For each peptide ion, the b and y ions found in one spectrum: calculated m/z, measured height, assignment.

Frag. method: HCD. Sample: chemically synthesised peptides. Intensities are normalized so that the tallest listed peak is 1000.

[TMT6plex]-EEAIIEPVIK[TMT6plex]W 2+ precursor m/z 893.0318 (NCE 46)
205.10 | 10 y1
359.21 | 270 b1
488.26 | 770 b2
559.29 | 1000 b3
562.36 | 190 y2
672.38 | 630 b4
675.44 | 90 y3
774.51 | 10 y4
785.46 | 200 b5
871.56 | 100 y5
914.50 | 160 b6
1011.56 | 40 b7
1110.62 | 20 b8

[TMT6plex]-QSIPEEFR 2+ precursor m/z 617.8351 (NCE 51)
175.12 | 760 y1
322.19 | 510 y2
358.23 | 760 b1
445.26 | 1000 b2
451.23 | 90 y3
558.34 | 280 b3
580.27 | 10 y4
655.40 | 10 b4
677.33 | 100 y5
784.44 | 30 b5
790.41 | 20 y6
877.44 | 20 y7

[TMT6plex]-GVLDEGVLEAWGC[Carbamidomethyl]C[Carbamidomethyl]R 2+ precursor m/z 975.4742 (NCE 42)
175.12 | 330 y1
287.19 | 1000 b1
335.15 | 180 y2
386.26 | 750 b2
495.18 | 60 y3
499.34 | 280 b3
552.20 | 190 y4
614.37 | 740 b4
738.28 | 90 y5
743.41 | 190 b5
800.44 | 470 b6
809.32 | 320 y6
899.50 | 330 b7
938.36 | 40 y7
1012.59 | 100 b8
1051.44 | 70 y8
1141.63 | 90 b9
1207.53 | 120 y10
1212.67 | 40 b10
1336.58 | 190 y11
1451.60 | 40 y12
1564.69 | 40 y13

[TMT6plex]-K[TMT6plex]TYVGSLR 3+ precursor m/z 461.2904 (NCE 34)
175.12 | 1000 y1
288.20 | 80 y2
375.24 | 30 y3
426.27 | 490 b3^2+
432.26 | 180 y4
475.81 | 260 b4^2+
504.32 | 360 b5^2+
531.32 | 60 y5
547.83 | 840 b6^2+
604.38 | 310 b7^2+

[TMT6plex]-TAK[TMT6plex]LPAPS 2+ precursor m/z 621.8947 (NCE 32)
203.10 | 220 y2
331.22 | 40 b1
371.19 | 50 y4
402.26 | 20 b2
436.80 | 370 b4^2+
484.28 | 20 y5
485.33 | 60 b5^2+
520.85 | 1000 b6^2+
569.37 | 30 b7^2+
759.51 | 40 b3
841.53 | 20 y6
872.60 | 100 b4
912.57 | 40 y7
1040.69 | 50 b6